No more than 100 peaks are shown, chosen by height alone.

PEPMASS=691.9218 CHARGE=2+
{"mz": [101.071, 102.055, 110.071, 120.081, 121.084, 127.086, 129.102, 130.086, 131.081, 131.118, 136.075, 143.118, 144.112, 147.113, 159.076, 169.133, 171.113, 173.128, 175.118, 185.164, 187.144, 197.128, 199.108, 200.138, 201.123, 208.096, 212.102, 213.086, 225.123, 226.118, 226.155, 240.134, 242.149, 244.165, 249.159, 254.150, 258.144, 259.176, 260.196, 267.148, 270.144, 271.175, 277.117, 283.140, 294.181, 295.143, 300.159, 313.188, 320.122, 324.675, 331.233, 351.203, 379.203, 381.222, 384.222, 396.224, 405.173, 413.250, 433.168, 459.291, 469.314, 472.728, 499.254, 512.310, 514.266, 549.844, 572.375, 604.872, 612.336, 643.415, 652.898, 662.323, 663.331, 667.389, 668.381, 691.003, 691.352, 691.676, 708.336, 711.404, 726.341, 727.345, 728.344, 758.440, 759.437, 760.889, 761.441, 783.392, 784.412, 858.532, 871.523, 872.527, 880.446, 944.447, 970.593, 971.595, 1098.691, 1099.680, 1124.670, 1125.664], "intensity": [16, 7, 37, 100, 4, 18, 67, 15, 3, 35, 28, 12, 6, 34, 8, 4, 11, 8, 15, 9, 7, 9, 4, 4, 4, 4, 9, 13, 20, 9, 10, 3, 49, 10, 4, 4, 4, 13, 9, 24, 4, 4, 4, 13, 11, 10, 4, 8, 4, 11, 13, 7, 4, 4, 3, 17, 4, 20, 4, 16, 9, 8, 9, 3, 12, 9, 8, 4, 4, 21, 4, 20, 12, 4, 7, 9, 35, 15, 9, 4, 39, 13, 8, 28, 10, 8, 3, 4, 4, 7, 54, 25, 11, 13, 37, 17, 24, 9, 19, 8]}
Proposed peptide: (+43.01)-LQKVLDALQAIK 75% / LQK(+43.01)VLDALQAIK 25%
Positional isomers that this scan does not fully resolve.
Protein match: Carbonic anhydrase 1 (CA1, P00915); Taxon: Homo sapiens; Precursor neutral mass: 1381.829 Da
Assigned peaks (first sequence): 129.102 [a1+] | 871.523 [y8+] | 970.593 [y9+] | 147.113 [y1+] | 758.440 [y7+] | 872.527 [y8+ M+1] | 1098.691 [y10+] | 267.148 [b2-H2O+] | 643.415 [y6+] | 413.250 [b3+] | 396.224 [b3-NH3+] | 971.595 [y9+ M+1] | 459.291 [y4+] | 101.071 [immonium Q] | 130.086 [y1-NH3+] | 331.233 [y3+] | 759.437 [y7+ M+1] | 469.314 [internal QKVL] | 260.196 [y2+] | 549.844 [y10++] | 313.188 [internal ALQ] | 572.375 [y5+] | 604.872 [y11-H2O++] | 384.222 [internal ALQA]

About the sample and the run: Source organism: Homo sapiens. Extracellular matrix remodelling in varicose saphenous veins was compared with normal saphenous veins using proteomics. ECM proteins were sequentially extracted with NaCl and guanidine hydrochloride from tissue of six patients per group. Sample conditions: material: saphenous vein tissue; clinical group: varicose vein; extract: 0.5 M NaCl extract. For digestion, trypsin was used. Fragmentation = HCD.